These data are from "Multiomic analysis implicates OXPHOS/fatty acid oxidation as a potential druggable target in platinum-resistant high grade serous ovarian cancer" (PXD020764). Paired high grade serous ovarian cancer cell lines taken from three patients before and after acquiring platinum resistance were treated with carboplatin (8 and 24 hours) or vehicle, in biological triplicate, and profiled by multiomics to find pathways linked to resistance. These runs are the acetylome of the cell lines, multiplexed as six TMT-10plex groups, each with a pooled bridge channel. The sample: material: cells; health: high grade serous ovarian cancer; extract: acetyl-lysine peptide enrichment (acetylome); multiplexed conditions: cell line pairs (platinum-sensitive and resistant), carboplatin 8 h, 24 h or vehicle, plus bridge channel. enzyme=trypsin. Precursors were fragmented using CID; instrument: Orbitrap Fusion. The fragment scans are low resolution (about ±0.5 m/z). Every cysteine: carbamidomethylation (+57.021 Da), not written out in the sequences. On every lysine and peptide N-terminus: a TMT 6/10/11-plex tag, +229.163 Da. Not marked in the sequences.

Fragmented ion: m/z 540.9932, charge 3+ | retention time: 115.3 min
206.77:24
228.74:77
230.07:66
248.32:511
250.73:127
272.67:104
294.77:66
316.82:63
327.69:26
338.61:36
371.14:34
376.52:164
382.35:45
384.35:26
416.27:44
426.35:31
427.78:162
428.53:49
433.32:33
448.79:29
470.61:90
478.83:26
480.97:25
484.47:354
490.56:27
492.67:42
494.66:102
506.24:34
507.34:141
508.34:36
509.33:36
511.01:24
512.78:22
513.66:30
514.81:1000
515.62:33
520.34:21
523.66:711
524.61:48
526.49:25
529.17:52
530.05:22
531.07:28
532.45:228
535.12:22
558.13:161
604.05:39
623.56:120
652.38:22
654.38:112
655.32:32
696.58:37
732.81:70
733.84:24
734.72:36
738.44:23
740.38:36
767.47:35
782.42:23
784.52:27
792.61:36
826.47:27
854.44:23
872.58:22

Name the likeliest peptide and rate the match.
* HNFLLLFMK (fairly confident)

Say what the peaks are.
b6(2+) (484.47), y1 (376.52), b5(2+) (427.78), b7(2+) (558.13), y2 (507.34), b8(2+) (623.56), y3 (654.38), y2+i (508.34), y4 (767.47), y3+i (655.32), b5 (854.44)

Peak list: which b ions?
b5, b6, b7 and b8.